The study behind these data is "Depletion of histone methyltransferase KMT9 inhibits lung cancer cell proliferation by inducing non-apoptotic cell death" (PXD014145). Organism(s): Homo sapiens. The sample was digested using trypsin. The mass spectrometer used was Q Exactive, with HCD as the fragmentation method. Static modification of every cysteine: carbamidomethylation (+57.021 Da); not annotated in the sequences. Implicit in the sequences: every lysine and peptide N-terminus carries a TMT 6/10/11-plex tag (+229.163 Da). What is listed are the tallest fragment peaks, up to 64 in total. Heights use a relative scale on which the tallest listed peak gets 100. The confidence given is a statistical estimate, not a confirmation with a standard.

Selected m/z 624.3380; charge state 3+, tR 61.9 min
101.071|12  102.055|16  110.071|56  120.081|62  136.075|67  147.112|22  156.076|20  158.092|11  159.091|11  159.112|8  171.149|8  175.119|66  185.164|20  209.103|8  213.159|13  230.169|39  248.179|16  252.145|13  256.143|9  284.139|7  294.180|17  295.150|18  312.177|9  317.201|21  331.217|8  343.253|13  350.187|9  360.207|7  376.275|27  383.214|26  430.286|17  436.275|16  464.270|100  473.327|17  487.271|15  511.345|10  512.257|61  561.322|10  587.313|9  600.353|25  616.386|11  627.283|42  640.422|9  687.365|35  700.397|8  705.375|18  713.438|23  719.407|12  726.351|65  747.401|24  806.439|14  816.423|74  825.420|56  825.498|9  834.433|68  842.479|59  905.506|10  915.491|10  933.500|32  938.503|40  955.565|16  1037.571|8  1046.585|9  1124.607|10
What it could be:
1. SFPWSVLVVDEAHR [high]
PTMs: only the fixed ones; Chemical formula: C84[13C]4H132N21[15N]O23; Calculated monoisotopic mass: 1869.9940 Da; Precursor error: -1.0 ppm; Share of listed intensity explained: 67%; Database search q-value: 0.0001; Source protein: Chromodomain-helicase-DNA-binding protein 1-like (CHD1L, Q86WJ1); Precursor neutral mass: 1869.992 Da
Peak identities:
- y1, 175.119
- y2, 312.177
- y3, 383.214
- y4, 512.257
- y5, 627.283
- y6, 726.351
- y7, 825.420
- y8, 938.503
- y9, 1037.571
- y10, 1124.607
- b1, 317.201
- b2, 464.270
- b3, 561.322
- b4, 747.401
- b5, 834.433
- b6, 933.500
- b7, 1046.585
- y1-17, 158.092
- y2-17, 295.150
- b5-18, 816.423
- b6-18, 915.491
- a2, 436.275
- a4, 719.407
- a5, 806.439
- a6, 905.506
- internal-VL-28, 185.164
- internal-AH, 209.103
- internal-VL, 213.159
- internal-PW-28, 256.143
- internal-PW, 284.139
- Imm-E, 102.055
- Imm-H, 110.071
- Imm-F, 120.081
- Imm-W, 159.091
- cleaved tag, 230.169